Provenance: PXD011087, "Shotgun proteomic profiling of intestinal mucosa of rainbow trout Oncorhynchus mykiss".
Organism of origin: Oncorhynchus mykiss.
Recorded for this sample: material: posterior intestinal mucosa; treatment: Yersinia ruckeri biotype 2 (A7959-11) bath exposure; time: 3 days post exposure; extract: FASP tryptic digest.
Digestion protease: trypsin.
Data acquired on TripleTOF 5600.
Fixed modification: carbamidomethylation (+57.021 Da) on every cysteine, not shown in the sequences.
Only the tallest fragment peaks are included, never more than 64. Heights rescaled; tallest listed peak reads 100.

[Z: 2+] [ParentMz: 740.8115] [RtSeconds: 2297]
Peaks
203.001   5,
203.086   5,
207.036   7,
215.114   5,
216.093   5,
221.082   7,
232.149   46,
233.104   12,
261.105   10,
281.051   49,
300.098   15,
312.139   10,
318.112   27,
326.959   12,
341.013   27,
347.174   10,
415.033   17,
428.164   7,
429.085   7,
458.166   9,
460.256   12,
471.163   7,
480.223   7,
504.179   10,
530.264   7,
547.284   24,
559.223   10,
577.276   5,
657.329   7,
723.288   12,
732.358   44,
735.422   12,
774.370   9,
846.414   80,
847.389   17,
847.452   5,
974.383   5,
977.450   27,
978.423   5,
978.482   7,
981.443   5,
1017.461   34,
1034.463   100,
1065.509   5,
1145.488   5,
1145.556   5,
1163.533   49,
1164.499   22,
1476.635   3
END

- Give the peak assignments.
  1034.463 y10, 846.414 y8, 1163.533 y11, 732.358 y7, 1017.461 y10-NH3, 977.450 y9, 318.112 b3, 547.284 y5, 300.098 b3-H2O, 460.256 y4, 504.179 b5, 480.223 y9-H2O++, 530.264 y5-NH3, 657.329 y6-H2O, 215.114 y2-NH3, 1145.488 y11-H2O, 203.086 int. AM

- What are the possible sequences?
  DAMEGMNGQSLDGR 99%

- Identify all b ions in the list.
  b3 and b5.

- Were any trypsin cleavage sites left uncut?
  No, none.